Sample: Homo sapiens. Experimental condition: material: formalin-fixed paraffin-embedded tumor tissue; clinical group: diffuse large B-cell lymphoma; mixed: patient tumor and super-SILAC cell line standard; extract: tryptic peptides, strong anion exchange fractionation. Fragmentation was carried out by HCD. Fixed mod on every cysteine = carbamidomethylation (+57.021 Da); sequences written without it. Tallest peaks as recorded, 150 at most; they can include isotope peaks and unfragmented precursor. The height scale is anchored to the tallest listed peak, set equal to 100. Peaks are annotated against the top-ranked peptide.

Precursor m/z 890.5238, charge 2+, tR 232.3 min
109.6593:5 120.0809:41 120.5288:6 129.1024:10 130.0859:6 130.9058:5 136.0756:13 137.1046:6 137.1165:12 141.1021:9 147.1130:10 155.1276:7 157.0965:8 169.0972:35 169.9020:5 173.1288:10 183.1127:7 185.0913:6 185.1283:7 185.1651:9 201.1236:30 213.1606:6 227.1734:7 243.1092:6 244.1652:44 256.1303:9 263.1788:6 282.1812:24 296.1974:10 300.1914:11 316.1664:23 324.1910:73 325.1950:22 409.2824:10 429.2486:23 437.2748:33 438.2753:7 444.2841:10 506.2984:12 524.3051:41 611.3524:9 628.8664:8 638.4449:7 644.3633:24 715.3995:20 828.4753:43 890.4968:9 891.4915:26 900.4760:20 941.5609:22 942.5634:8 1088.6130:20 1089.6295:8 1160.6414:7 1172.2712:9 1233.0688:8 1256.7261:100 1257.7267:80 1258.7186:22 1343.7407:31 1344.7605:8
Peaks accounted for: 147.1130 y1+, 244.1652 y2+, 444.2841 y4+, 644.3633 y6+, 715.3995 y7+, 828.4753 y8+, 941.5609 y9+, 1256.7261 y12+, 628.8664 y12++, 1343.7407 y13+, 324.1910 b3+, 437.2748 b4+, 524.3051 b5+, 129.1024 y1-H2O+, 130.0859 y1-NH3+, 506.2984 b5-H2O+, 296.1974 a3+, 409.2824 a4+, 141.1021 internal PA-CO, 157.0965 internal SP-CO, 169.0972 internal PA, 173.1288 internal LS-CO, 183.1127 internal LS-H2O, 185.0913 internal SP, 185.1283 internal LA, 185.1651 internal IV-CO, 201.1236 internal LS, 213.1606 internal IV, 227.1734 internal IL, 256.1303 internal SPA, 282.1812 internal VLS-H2O, 300.1914 internal VLS, 316.1664 internal PAF, 429.2486 internal PAFI, 120.0809 Imm-F, 325.1950 b3+ isotope, 438.2753 b4+ isotope, 942.5634 y9+ isotope, 1257.7267 y12+ isotope
Assignment: (pyro)-QIVLSPAFILAAESLPK (90%)
PTMs: cyclisation to pyroglutamate on the N-terminus | Molecular formula: C85H138N18O23 | Theoretical neutral mass: 1779.0182 Da | Bonds covered: 10 of 16 | Protein match: Collagen alpha-3(VI) chain (COL6A3, P12111)